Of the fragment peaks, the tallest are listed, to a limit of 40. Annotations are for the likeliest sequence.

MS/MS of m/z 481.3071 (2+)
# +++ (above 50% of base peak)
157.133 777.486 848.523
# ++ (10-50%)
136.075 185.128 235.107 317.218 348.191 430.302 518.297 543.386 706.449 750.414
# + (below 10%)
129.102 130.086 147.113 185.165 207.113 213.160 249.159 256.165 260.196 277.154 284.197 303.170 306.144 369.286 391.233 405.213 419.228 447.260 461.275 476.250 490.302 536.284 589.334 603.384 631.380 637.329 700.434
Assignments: 147.11 y(1) +K; 260.20 y(2) +I; 317.22 y(3) +G; 430.30 y(4) +I; 543.39 y(5) +I; 706.45 y(6) +Y; 777.49 y(7) +A; 848.52 y(8) +A; 185.13 b(2) +LA; 256.17 b(3) +A; 419.23 b(4) +Y; 129.10 y(1)-18; 130.09 y(1)-17; 157.13 a(2); 391.23 a(4); 207.11 int(AY-28); 235.11 int(AY); 249.16 int(YI-28); 277.15 int(YI); 284.20 int(IIG); 306.14 int(AAY); 348.19 int(AYI); 447.26 int(YIIG); 461.28 int(AYII); 136.08 imm Y
Suggested sequence: LAAYIIGIK (prob. 0.99)
Mods: none
Calculated monoisotopic mass: 960.6008 Da
Backbone bonds with an ion: 8 of 8
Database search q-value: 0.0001
Taxon: Staphylococcus aureus
Observed mass: 960.600 Da
Order not fixed by the main ion series: none

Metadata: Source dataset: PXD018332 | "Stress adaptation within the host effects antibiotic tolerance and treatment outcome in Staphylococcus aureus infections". Source organism: Staphylococcus aureus. The sample: extract: insoluble protein fraction, trypsin digest. The proteins were cleaved with trypsin. Spectra were acquired on Q Exactive.